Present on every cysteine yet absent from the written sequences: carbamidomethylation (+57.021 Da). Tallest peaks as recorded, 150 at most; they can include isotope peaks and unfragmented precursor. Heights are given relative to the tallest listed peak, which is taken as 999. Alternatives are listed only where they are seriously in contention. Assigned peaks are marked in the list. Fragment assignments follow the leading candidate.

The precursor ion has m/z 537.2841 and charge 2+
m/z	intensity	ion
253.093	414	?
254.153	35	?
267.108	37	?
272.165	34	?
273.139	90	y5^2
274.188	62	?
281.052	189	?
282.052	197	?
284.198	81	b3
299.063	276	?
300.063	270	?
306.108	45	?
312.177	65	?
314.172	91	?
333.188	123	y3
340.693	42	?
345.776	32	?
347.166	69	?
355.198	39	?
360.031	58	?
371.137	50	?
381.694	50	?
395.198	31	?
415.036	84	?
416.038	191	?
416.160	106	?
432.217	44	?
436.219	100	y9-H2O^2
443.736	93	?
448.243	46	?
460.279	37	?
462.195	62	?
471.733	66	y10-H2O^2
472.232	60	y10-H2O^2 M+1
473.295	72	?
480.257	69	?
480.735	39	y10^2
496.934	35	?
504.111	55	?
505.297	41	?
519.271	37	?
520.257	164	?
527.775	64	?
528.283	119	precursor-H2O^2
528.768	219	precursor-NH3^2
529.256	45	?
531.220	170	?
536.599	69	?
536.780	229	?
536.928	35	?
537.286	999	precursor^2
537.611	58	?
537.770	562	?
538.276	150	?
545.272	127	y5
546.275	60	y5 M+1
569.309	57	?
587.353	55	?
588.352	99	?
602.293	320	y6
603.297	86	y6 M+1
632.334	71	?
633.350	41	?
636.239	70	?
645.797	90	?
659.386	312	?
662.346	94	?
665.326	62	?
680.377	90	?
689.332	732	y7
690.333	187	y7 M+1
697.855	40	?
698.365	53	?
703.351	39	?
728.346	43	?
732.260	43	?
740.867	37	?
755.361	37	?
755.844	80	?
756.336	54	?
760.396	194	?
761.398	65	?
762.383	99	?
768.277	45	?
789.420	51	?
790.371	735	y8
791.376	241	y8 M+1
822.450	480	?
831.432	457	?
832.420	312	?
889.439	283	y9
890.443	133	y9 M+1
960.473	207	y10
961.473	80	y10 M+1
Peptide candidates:
#1 LAVTSGPDTGR [0.99]
Theoretical neutral mass: 1072.5513 Da
Explained intensity: 40%
Protein match: Sigma-54 dependent transcriptional regulator, Fis family (MXAN_0353, Q1DFE6)
Protein positions: 57-67
Taxon: Myxococcus xanthus
Order not fixed by the main ion series: P7-D8, T9-R11
Further peaks fit a co-eluting peptide: DHYAQLATR (2+, m/z 537.77): b2 253.09, b3 416.16, y5 588.35, y6 659.39, y7 822.45

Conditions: The sample is from Myxococcus xanthus DK 1622. Cells grown exponentially in 1% CTT broth; whole-cell SLS lysis, trypsin digest and DIA, or biotin labelling, streptavidin pull-down and on-bead digest with DDA; nanoLC C18, Orbitrap Exploris 480, HCD. Cleavage enzyme: trypsin. MS instrument: Orbitrap Exploris 480 | fragmentation: HCD.